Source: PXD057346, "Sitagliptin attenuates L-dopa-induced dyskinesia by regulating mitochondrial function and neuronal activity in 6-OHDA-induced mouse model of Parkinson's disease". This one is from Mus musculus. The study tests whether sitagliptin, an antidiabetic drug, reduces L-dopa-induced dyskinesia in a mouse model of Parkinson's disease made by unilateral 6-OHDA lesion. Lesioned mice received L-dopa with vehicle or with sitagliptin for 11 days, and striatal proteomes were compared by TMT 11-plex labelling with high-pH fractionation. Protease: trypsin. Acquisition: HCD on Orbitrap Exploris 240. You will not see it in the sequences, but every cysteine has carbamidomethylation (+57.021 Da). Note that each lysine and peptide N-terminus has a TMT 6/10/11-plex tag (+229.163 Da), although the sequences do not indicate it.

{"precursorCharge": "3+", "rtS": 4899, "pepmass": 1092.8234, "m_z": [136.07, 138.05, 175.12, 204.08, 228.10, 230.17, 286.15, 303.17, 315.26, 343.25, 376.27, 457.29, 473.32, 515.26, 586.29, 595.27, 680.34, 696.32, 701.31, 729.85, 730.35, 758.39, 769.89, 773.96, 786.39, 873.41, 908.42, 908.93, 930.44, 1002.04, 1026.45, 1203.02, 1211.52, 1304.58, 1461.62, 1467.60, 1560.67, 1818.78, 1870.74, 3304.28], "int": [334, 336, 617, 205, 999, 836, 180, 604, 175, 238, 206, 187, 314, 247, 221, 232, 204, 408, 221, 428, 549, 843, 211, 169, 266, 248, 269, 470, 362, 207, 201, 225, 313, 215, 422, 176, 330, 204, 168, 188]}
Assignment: LNWDDRTVNDLEDSYGQQW[Oxidation]TYEQR
Confidence in the match: medium, 75%
Precursor neutral mass: 3275.448 Da
Fragment matches: b4 at 758.39, tag ion at 230.17, y1 at 175.12, y2 at 303.17, b10++ iso1 at 730.35, b13++ iso1 at 908.93, b10++ at 729.85, y11 at 1461.62, y5 at 696.32, Imm-Y at 136.07, y9 at 1211.52, b13++ at 908.42, b11++ at 786.39, b5 at 873.41, b6++ at 515.26, b1 at 343.25, y4 at 595.27, y14 at 1818.78, y7 at 1026.45, b2 at 457.29, y2-NH3 at 286.15, y23++ at 1467.60, a1 at 315.26